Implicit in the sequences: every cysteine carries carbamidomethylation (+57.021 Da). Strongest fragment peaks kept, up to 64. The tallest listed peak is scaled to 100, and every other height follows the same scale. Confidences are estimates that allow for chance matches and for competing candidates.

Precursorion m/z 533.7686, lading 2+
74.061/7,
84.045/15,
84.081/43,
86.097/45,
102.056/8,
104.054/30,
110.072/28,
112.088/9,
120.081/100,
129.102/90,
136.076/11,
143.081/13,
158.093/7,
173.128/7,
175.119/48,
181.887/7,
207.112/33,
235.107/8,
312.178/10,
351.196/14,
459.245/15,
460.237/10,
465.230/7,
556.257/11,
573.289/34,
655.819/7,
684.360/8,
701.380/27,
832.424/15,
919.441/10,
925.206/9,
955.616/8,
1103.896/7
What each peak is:
- y1+, 175.119
- y2+, 312.178
- y3+, 459.245
- y4+, 573.289
- y5+, 701.380
- y5++, 351.196
- y6+, 832.424
- y7++, 460.237
- b2+, 235.107
- y1-NH3+, 158.093
- y4-NH3+, 556.257
- y5-NH3+, 684.360
- a2+, 207.112
- immonium K-NH3, 84.081
- immonium M, 104.054
- immonium H, 110.072
- immonium R-NH3, 112.088
- immonium F, 120.081
Putative peptide: FSMKNFHR
ID confidence: very strong
PTMs: none
Calculated mass: 1065.5178 Da
Precursor mass error: +4.5 ppm
Backbone bonds with an ion: 7 of 7
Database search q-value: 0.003
Source protein: Integrin-binding sialoprotein (Ibsp, P13839)
Specificity: one end was not made by the enzyme
Stretches of unproven order: none

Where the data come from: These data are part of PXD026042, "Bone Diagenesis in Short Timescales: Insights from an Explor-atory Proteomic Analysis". Taxonomy: Rattus rattus. Conditions of this sample: material: limb bone; extract: acid-insoluble guanidine hydrochloride extract. Proteins were proteolysed with trypsin. The instrument in this experiment was Q Exactive HF.